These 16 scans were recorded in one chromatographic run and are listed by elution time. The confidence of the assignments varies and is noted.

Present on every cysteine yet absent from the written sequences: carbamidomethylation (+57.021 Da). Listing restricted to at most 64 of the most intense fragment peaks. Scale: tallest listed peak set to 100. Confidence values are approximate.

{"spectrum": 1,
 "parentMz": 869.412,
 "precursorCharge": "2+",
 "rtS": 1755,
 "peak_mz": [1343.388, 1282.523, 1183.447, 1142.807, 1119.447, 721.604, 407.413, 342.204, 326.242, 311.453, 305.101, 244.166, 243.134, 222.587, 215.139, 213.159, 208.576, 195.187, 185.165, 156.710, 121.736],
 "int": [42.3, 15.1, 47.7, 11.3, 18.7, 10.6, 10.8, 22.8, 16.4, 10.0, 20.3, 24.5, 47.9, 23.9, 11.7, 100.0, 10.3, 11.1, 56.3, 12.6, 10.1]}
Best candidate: IVLEVCCEQM(ox)TNPK picked at isotope +1
Match confidence: probable
Precursor neutral mass: 1736.809 Da (M+1 peak)
What each peak is:
a(2)	185.17
b(2)	213.16
int LE-CO	215.14
int LE	243.13
y(2)	244.17
b(3)	326.24
int VLE	342.20
y(9)-CH4SO	1119.45
y(9)	1183.45
y(10)	1282.52

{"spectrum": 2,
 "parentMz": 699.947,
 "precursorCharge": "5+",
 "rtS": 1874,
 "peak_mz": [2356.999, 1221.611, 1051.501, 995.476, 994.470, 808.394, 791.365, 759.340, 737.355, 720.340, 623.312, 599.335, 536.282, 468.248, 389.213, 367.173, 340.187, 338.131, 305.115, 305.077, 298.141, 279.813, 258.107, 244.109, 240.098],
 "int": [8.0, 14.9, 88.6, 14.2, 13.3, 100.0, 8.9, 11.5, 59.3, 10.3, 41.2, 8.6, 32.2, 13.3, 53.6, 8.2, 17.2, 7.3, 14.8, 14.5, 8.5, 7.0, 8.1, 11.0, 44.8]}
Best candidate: THGAGPTHHVGKEPEAAPIEQQGLGWANSFGQGK picked at isotope +2
Match confidence: likely
Runners-up: THGAGPTHHVGKEPEAAPIEQQ(deam)GLGWANSFGQGK picked at isotope +1 (unlikely); THGAGPTHHVGKEPEAAPIEQ(deam)QGLGWANSFGQGK picked at isotope +1 (unlikely)
A deamidated peptide is hard to tell from a heavier isotope of the unmodified one.
Precursor neutral mass: 3494.699 Da (M+2 peak)
What each peak is for the leading candidate:
int EQ-H2O	240.10
int GW	244.11
int EQ	258.11
int PEA	298.14
int PIE	340.19
b(4)	367.17
y(4)	389.21
y(5)	536.28
y(6)	623.31
y(7)-NH3	720.34
y(7)	737.36
b(8)	759.34
y(8)-NH3	791.37
y(8)	808.39
y(9)	994.47
b(10)	995.48
y(10)	1051.50
y(12)	1221.61

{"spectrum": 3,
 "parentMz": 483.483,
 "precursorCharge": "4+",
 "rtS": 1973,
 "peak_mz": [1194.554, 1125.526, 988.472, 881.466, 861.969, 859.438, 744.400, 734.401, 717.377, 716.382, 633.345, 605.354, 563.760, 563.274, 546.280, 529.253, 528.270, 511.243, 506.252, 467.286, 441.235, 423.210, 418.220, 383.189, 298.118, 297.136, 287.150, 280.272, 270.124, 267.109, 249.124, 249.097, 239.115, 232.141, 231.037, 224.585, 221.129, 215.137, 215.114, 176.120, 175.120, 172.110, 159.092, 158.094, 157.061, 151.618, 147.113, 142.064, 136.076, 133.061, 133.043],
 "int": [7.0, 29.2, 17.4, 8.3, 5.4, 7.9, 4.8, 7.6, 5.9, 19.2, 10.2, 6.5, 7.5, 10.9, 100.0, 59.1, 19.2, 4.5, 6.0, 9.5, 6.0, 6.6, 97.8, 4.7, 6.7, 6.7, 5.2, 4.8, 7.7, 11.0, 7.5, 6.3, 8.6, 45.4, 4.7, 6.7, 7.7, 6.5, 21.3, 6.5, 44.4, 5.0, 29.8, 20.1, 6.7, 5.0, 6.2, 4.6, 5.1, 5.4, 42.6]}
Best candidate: HERPLTFEDCVQWGR picked at isotope +1
Match confidence: confident
Precursor neutral mass: 1929.903 Da (M+1 peak)
What each peak is:
Imm-C(cam)	133.04
y(1)-NH3	158.09
Imm-W	159.09
y(1)	175.12
y(2)-NH3	215.11
int TF-CO	221.13
y(2)	232.14
a(2)	239.12
b(2)-H2O	249.10
int TF	249.12
b(2)	267.11
y(3)	418.22
b(3)	423.21
b(7)++	441.24
y(4)-H2O	528.27
y(4)-NH3	529.25
y(4)	546.28
b(9)++	563.27
a(5)	605.35
b(5)	633.35
b(6)-H2O	716.38
b(6)-NH3	717.38
b(6)	734.40
b(7)	881.47
b(9)	1125.53

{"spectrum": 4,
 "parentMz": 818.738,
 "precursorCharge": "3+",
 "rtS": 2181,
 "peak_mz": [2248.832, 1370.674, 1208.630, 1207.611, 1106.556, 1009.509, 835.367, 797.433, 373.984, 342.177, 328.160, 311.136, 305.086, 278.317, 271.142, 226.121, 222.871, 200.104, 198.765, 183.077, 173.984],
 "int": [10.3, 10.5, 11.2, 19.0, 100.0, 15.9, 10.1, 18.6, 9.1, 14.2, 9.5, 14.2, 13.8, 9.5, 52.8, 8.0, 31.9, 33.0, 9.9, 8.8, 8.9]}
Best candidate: AAQAQAQAQNTYTPPDFEAFRK picked at isotope +1
Match confidence: probable
Precursor neutral mass: 2453.192 Da (M+1 peak)
What each peak is:
int AQ	200.10
b(3)	271.14
int QAQ	328.16
b(4)	342.18
y(6)	797.43
y(8)	1009.51
y(9)	1106.56
y(10)	1207.61
y(11)	1370.67

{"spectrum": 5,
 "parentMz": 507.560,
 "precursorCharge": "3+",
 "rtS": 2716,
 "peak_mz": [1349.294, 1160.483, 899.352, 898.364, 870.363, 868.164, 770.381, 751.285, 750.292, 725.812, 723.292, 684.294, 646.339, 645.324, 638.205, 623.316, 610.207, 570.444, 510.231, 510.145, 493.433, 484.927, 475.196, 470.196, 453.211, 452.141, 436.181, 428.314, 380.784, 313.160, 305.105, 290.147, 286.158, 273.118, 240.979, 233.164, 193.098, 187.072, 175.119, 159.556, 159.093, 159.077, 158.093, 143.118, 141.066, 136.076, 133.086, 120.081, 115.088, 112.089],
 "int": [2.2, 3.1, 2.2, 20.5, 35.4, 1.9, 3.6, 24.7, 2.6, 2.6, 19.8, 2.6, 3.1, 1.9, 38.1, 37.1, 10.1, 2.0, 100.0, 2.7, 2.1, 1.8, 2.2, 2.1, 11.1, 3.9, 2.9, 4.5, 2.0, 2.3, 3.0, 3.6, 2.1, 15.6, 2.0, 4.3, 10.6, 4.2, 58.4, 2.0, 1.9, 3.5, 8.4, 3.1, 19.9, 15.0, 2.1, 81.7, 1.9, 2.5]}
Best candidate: ADNEGELFIGYDR, carrying a sodium ion in place of a proton (+21.982 Da) at an undetermined site
Match confidence: probable
Precursor neutral mass: 1519.658 Da
What each peak is:
Imm-R-NH3	112.09
Imm-F	120.08
Imm-Y	136.08
y(1)-NH3	158.09
a(2)	159.08
y(1)	175.12
b(2)	187.07
a(3)	273.12
y(2)	290.15
y(3)-NH3	436.18
b(4)	452.14
y(3)	453.21
y(4)	510.23
a(6)	610.21
y(5)	623.32
b(6)	638.21
a(7)	723.29
b(7)	751.29
y(6)	770.38
a(8)	870.36
b(8)	898.36

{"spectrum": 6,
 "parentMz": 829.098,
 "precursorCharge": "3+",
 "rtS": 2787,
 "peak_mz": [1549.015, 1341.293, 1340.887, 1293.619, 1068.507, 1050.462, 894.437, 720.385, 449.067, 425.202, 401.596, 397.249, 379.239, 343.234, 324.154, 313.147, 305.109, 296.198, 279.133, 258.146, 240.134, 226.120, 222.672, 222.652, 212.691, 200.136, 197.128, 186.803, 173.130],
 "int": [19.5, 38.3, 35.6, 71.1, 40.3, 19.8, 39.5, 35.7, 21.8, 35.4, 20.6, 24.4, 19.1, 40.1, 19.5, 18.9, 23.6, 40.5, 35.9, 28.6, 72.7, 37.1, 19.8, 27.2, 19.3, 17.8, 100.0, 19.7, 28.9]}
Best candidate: VTGLPVVTPPETPQSSSSGAGSTSLK picked at isotope +1
Match confidence: possible
Precursor neutral mass: 2484.272 Da (M+1 peak)
What each peak is:
a(2)	173.13
b(3)-H2O	240.13
b(3)	258.15
int PQS	313.15
int PPE	324.15
int TPPE	425.20
y(8)	720.39
y(10)	894.44
y(12)	1068.51
y(14)	1293.62

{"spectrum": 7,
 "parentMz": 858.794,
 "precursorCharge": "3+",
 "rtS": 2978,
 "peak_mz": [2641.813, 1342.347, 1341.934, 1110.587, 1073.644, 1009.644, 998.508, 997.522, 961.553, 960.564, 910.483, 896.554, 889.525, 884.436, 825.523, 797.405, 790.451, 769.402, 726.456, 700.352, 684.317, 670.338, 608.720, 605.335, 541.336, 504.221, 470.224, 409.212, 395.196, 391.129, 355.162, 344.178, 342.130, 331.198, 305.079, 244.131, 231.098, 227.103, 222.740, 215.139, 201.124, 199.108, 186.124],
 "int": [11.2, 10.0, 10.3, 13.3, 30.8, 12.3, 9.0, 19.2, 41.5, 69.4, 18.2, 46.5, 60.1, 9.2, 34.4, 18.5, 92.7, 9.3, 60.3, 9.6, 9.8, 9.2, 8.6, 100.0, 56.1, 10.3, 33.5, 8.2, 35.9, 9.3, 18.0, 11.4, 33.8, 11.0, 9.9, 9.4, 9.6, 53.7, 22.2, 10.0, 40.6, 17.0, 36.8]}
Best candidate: LSPEDKVDILCTELAVGKPITM(ox)K picked at isotope +1
Match confidence: confident
Precursor neutral mass: 2573.360 Da (M+1 peak)
What each peak is:
int GK	186.12
int PE-CO	199.11
b(2)	201.12
int IT	215.14
int PE	227.10
int TE	231.10
int DK	244.13
y(3)-CH4SO	331.20
int PED	342.13
int CTE	391.13
y(3)	395.20
b(4)-H2O	409.21
int PEDK	470.22
y(5)-CH4SO	541.34
y(5)	605.34
b(6)	670.34
int PEDKVD	684.32
y(7)-CH4SO	726.46
b(7)	769.40
y(7)	790.45
y(8)-CH4SO	825.52
b(8)	884.44
y(8)	889.53
y(9)-CH4SO	896.55
y(9)	960.56
b(9)	997.52
y(10)-CH4SO	1009.64
y(10)	1073.64

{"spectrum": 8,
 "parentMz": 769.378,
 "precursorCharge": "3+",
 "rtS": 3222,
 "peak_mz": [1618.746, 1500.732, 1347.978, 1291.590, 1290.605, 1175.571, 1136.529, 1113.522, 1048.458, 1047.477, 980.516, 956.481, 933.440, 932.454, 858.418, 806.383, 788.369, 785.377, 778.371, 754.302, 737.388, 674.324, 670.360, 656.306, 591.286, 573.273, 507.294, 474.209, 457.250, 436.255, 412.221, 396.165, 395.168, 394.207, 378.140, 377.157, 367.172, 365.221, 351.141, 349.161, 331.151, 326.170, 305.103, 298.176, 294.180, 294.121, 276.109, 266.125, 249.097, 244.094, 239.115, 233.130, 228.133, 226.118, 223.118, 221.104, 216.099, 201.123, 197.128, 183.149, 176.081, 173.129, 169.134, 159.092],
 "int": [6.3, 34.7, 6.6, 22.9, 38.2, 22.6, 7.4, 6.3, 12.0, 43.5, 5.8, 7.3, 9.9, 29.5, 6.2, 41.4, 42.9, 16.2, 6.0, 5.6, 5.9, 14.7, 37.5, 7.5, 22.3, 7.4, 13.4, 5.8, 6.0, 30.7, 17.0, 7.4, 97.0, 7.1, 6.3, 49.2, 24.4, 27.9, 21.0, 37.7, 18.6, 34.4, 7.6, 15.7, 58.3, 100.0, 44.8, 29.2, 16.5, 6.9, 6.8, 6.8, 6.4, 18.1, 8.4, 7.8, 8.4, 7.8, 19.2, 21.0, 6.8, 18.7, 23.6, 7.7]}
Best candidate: (fo)-QHTPVTNPLDKDFDYAAAFK
Match confidence: probable
Precursor neutral mass: 2305.112 Da
What each peak is:
int PV-CO	169.13
int VT-CO	173.13
int PV	197.13
int VT	201.12
int TN	216.10
int HT-H2O	221.10
int HT	239.12
a(2)	266.13
b(2)-H2O	276.11
b(2)	294.12
y(2)	294.18
int TPV	298.18
int PLD	326.17
y(3)	365.22
a(3)	367.17
b(3)-H2O	377.16
b(3)-NH3	378.14
b(3)	395.17
int PVTN	412.22
y(4)	436.26
b(4)-H2O	474.21
y(5)	507.29
b(5)-H2O	573.27
b(5)	591.29
y(6)	670.36
b(6)-H2O	674.32
y(7)	785.38
b(7)-H2O	788.37
b(7)	806.38
y(15)++	858.42
y(8)	932.45
y(17)++	956.48
y(9)	1047.48
b(10)-H2O	1113.52
y(10)	1175.57
y(11)	1290.61
y(13)	1500.73
b(14)-H2O	1618.75

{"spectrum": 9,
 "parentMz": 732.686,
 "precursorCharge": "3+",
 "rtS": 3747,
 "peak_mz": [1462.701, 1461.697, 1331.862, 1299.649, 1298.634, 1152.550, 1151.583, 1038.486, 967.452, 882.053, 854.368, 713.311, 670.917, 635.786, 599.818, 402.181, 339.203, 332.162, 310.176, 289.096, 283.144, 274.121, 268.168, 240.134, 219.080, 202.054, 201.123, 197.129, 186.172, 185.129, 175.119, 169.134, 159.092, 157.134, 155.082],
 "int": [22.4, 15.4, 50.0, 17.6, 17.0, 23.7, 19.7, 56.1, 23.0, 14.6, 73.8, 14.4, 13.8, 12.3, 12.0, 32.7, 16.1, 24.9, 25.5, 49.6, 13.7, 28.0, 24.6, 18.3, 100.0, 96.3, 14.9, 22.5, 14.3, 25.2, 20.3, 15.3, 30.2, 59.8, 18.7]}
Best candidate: AM(ox)LCQIYFLALHDEYYK picked at isotope +2
Match confidence: confident
Precursor neutral mass: 2195.036 Da (M+2 peak)
What each peak is:
b(2)-CH4SO	155.08
b(2)	219.08
b(3)-CH4SO	268.17
y(2)	310.18
b(3)	332.16
int LCQ	402.18
y(6)	854.37
y(7)	967.45
y(8)	1038.49
y(9)	1151.58
y(10)	1298.63
y(11)	1461.70
y(11) M+1	1462.70

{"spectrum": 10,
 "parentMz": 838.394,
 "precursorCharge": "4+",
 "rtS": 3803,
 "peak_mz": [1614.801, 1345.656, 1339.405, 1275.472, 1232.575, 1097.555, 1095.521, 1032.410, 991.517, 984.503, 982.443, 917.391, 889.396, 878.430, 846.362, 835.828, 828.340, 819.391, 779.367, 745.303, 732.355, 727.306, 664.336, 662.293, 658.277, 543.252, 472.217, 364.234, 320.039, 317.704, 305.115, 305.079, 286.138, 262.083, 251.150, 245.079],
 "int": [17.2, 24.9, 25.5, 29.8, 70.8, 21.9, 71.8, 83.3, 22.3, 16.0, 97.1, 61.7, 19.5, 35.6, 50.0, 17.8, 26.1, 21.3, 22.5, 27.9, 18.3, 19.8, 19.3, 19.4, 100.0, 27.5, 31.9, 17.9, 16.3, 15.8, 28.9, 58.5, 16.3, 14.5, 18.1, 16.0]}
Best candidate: RAEDADSTADENM(ox)ALEGVLLHIYSGDENAVK picked at isotope +1
Match confidence: likely
Runners-up: RAEDADSTADEN(deam)M(ox)ALEGVLLHIYSGDENAVK (unlikely)
A deamidated peptide is hard to tell from a heavier isotope of the unmodified one.
Precursor neutral mass: 3349.547 Da (M+1 peak)
What each peak is for the leading candidate:
int LH	251.15
int NM(ox)	262.08
int EGV	286.14
int LLH	364.23
b(4)	472.22
b(5)	543.25
b(6)	658.28
y(12)-H2O++	664.34
b(7)-H2O	727.31
y(7)	732.36
b(7)	745.30
y(8)	819.39
b(8)-H2O	828.34
b(8)	846.36
a(9)	889.40
b(9)	917.39
y(9)	982.44
b(10)	1032.41
y(10)	1095.52
y(11)	1232.58
y(12)	1345.66

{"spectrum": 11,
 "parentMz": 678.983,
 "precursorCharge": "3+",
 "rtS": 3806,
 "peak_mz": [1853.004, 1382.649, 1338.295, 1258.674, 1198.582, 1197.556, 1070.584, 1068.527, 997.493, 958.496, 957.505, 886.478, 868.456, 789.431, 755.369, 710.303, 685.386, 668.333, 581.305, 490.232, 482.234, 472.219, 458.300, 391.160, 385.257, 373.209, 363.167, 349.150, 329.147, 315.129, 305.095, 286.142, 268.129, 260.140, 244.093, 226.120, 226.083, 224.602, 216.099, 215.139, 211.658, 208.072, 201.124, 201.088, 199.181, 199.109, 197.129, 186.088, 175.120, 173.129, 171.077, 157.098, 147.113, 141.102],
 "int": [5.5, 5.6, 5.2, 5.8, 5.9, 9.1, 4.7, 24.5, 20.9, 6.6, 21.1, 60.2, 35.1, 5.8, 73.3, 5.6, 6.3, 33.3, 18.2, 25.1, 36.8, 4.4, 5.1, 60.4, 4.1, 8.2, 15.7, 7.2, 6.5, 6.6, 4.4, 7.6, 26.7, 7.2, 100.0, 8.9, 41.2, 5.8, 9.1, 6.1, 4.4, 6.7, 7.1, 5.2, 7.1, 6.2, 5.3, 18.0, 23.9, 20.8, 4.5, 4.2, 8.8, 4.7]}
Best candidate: (fo)-SQFVYGQEAEISSVSYGR
Match confidence: probable
Precursor neutral mass: 2033.927 Da
What each peak is:
int IS-CO	173.13
y(1)	175.12
int GQ	186.09
int EA	201.09
int IS	201.12
a(2)	216.10
b(2)-H2O	226.08
b(2)	244.09
int GQE	315.13
int QEA	329.15
int YGQ	349.15
a(3)	363.17
b(3)	391.16
b(4)-H2O	472.22
y(4)	482.23
b(4)	490.23
y(5)	581.31
y(6)	668.33
b(6)	710.30
y(7)	755.37
y(8)	868.46
y(9)	997.49
y(10)	1068.53
y(11)	1197.56
y(13)	1382.65

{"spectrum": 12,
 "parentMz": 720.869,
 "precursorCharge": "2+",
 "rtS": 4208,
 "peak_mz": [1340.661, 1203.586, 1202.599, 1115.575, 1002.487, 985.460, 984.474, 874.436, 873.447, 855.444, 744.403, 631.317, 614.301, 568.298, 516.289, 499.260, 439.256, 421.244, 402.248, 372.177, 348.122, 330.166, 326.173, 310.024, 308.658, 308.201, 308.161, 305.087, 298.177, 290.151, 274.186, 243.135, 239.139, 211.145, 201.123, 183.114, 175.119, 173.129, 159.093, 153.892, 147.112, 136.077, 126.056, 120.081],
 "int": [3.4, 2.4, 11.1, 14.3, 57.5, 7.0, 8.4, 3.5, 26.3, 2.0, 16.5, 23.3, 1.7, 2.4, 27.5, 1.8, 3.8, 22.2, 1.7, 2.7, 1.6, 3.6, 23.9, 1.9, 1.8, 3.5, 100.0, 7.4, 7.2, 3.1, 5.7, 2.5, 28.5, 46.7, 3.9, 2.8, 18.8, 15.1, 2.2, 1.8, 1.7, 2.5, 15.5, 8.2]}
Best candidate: (fo)-PLSIEELDNQVR
Match confidence: probable
Precursor neutral mass: 1439.723 Da
What each peak is:
b(1)	126.06
int LS-CO	173.13
y(1)	175.12
int LS-H2O	183.11
int LS	201.12
a(2)	211.15
b(2)	239.14
int IE	243.14
y(2)	274.19
a(3)	298.18
b(3)-H2O	308.16
b(3)	326.17
int SIE	330.17
int IEE	372.18
y(3)	402.25
b(4)-H2O	421.24
b(4)	439.26
y(4)-NH3	499.26
y(4)	516.29
b(5)	568.30
y(5)	631.32
y(6)	744.40
y(7)-H2O	855.44
y(7)	873.45
y(8)-H2O	984.47
y(8)-NH3	985.46
y(8)	1002.49
y(9)	1115.58
y(10)	1202.60

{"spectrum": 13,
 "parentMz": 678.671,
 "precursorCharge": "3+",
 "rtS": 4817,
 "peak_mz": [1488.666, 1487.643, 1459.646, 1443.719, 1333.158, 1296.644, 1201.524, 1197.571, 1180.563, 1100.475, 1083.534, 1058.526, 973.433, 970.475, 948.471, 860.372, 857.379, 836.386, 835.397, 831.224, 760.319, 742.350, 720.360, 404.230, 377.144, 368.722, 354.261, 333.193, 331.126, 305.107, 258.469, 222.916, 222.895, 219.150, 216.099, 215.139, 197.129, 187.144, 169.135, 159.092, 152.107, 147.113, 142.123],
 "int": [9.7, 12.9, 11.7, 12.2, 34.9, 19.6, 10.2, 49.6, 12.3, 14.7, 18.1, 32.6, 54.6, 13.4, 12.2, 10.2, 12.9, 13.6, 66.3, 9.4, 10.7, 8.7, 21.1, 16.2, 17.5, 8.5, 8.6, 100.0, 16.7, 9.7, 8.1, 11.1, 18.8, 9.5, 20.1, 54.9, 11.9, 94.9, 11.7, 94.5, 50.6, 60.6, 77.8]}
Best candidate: LTNDFFVNLLDTNTAWK, carrying a sodium ion in place of a proton (+21.982 Da) at an undetermined site
Match confidence: probable
Precursor neutral mass: 2032.991 Da
What each peak is:
y(1)	147.11
Imm-W	159.09
a(2)	187.14
b(2)-H2O	197.13
b(2)	215.14
int TN	216.10
int TND	331.13
y(2)	333.19
int NDF	377.14
y(3)	404.23
y(6)	720.36
y(7)	857.38
y(8)	970.48
y(9)	1083.53
y(10)-NH3	1180.56
y(10)	1197.57
y(11)	1296.64
y(12)	1443.72

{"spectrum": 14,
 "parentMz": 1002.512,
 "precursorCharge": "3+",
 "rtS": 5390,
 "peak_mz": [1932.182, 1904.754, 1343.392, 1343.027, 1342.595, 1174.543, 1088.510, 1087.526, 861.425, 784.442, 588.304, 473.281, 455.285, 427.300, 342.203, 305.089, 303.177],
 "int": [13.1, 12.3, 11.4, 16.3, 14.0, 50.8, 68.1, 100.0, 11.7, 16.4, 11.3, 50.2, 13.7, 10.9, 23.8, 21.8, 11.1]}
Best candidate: LDILVTELLGSFGDNELSPECLDGIQR picked at isotope +2
Match confidence: probable
Precursor neutral mass: 3004.514 Da (M+2 peak)
What each peak is:
y(2)	303.18
b(3)	342.20
b(4)	455.29
y(4)	473.28
y(5)	588.30
b(7)	784.44
y(7)	861.43
y(9)	1087.53
y(10)	1174.54

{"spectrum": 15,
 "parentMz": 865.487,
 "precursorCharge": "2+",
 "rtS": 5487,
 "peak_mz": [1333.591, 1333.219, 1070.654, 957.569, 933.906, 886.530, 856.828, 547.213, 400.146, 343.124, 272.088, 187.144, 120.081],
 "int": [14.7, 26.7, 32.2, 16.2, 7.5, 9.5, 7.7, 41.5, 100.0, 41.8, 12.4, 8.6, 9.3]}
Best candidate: (fo)-DQAGFILAGSALNLLAK
Match confidence: possible
Precursor neutral mass: 1728.959 Da
What each peak is:
Imm-F	120.08
b(2)	272.09
b(3)	343.12
b(4)	400.15
b(5)	547.21
y(9)	886.53
y(10)	957.57
y(11)	1070.65

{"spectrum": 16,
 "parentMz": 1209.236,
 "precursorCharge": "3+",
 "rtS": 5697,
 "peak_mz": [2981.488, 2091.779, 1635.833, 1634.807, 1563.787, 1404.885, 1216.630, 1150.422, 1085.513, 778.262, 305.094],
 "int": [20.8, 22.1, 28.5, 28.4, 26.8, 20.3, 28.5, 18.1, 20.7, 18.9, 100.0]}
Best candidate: IM(ox)EEAEELCTAQTPQEIAFEAADLFYFALTR picked at isotope +2
Match confidence: possible
Runners-up: IM(ox)EEAEELCTAQ(deam)TPQEIAFEAADLFYFALTR picked at isotope +1 (unlikely); IM(ox)EEAEELCTAQTPQ(deam)EIAFEAADLFYFALTR picked at isotope +1 (unlikely)
A deamidated peptide is hard to tell from a heavier isotope of the unmodified one.
Precursor neutral mass: 3624.686 Da (M+2 peak)
What each peak is for the leading candidate:
y(10)	1216.63
y(13)	1563.79
y(14)	1634.81

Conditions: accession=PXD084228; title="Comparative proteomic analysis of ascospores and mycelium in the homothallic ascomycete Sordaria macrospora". Species of origin: Sordaria macrospora. Recorded for this sample: genotype: wild type; medium: SWG medium. Digestion of the proteins employed trypsin. MS2 spectra: HCD, acquired on Q Exactive HF.